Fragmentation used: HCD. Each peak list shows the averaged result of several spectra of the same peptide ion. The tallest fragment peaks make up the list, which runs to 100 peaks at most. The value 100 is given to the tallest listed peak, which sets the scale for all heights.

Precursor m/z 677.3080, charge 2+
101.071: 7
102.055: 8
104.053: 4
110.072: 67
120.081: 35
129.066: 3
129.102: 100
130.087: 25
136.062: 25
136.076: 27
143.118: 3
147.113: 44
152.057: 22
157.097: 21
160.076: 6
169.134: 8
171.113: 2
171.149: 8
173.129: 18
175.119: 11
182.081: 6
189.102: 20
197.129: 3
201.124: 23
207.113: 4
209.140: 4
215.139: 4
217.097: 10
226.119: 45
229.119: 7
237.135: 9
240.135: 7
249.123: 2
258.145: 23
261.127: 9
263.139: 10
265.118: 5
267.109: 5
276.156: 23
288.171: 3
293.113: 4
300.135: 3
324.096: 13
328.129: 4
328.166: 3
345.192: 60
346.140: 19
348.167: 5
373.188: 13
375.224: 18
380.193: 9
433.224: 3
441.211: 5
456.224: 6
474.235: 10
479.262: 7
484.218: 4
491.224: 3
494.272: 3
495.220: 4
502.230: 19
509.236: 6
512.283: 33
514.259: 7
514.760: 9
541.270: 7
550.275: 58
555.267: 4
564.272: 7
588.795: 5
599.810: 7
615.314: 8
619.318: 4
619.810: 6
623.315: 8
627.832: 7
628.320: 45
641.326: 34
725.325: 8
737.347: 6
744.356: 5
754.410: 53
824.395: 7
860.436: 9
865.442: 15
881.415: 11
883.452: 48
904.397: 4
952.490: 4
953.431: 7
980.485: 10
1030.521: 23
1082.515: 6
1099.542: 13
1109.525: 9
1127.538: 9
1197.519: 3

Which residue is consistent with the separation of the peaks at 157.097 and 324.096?
The gap amounts to 166.999; the matching residue is serine (S) with phosphorylation at residue mass 166.998.

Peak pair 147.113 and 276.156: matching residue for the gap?
The difference is 129.043, which corresponds to glutamate (E), residue mass 129.043.

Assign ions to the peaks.
- 147.11: y1 +K
- 276.16: y2 +E
- 375.22: y3 +V
- 512.28: y4 +H
- 641.33: y5 +E
- 754.41: y6 +I
- 883.45: y7 +E
- 1030.52: y8 +F
- 1197.52: y9 +S(ph)
- 157.10: b2 +GV
- 324.10: b3 +S(ph)
- 130.09: y1-17
- 258.15: y2-18
- 494.27: y4-18
- 623.32: y5-18
- 865.44: y7-18
- 433.22: y7-18(2+)
- 1099.54: y9-98
- 550.28: y9-98(2+)
- 599.81: y10-98(2+)
- 226.12: b3-98
- 373.19: b4-98
- 502.23: b5-98
- 615.31: b6-98
- 744.36: b7-98
- 881.42: b8-98
- 441.21: b8-98(2+)
- 980.49: b9-98
- 1109.53: b10-98
- 555.27: b10-98(2+)
- 129.10: a2
- 628.32: precursor-98(2+)
- 201.12: internal VE-28
- 209.14: internal HV-28
- 229.12: internal VE
- 237.14: internal HV
- 267.11: internal EH
- 380.19: internal IEH
- 479.26: internal IEHV
- 495.22: internal EHVE
- 509.24: internal EIEH
- 102.06: imm. E
- 110.07: imm. H
- 120.08: imm. F

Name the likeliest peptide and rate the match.
GVS(ph)FEIEHVEK, 0.99

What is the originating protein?
Stringent starvation protein A (sspA, P0ACA3), residues 33 to 43.